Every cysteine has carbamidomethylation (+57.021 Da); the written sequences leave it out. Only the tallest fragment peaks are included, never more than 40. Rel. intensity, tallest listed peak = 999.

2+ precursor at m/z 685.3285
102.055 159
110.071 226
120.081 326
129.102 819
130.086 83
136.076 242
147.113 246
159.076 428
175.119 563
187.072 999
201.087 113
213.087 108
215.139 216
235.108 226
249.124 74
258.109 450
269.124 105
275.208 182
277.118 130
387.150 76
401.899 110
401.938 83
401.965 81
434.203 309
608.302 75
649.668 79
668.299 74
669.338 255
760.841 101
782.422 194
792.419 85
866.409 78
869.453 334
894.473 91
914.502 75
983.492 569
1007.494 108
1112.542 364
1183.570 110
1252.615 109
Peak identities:
147.113  y1 +K
275.208  y2 +K
669.338  y5 +CAY
782.422  y6 +L
869.453  y7 +S
983.492  y8 +N
1112.542  y9 +E
1183.570  y10 +A
187.072  b2 +DA
258.109  b3 +A
387.150  b4 +E
129.102  y1-18
130.086  y1-17
159.076  a2
201.087  internal AE
235.108  internal AY
102.055  imm(E)
136.076  imm(Y)
Likeliest peptide: DAAENSLCAYKK
Est. probability: 90%
Calculated mass: 1368.6344 Da
Mass error: +5.9 ppm
Intensity explained: 65%
Taxon: Schistosoma mansoni
Order not shown by the fragments: D1-A2, C8-Y10

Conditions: Sample: Schistosoma mansoni. Sample conditions: material: esophageal fragment; time: adult, 45 days after mouse infection. Digestion: trypsin.